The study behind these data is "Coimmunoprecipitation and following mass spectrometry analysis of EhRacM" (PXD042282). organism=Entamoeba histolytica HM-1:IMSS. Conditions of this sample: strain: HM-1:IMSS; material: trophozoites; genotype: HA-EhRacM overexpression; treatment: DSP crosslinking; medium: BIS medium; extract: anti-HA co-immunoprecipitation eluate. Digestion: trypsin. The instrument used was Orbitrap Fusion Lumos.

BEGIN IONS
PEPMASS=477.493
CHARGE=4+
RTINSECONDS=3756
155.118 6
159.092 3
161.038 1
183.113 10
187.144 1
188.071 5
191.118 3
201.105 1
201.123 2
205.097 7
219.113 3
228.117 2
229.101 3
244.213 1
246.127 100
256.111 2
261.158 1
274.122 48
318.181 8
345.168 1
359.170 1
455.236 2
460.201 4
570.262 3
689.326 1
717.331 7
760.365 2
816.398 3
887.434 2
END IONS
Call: IKGDQM[+15.9949]ALFAVFDGHGGK (fairly high)
Mods: oxidation on M6
Formula: C85H131N23O25S
Calculated mass: 1905.9407 Da
Intensity explained: 10%
Bond coverage: 8 of 17
Protein: Protein phosphatase family protein (EHI_179330, C4M9X3)
Taxon: Entamoeba histolytica
Measured neutral mass: 1905.943 Da
Order not shown by the fragments: I1-M6, L8-F9, G14-H15, G16-K18
Identified fragments:
  261.158 y3
  455.236 y5
  570.262 y6
  717.331 y7
  359.170 y7++
  816.398 y8
  887.434 y9
  689.326 b6
  345.168 b6++
  760.365 b7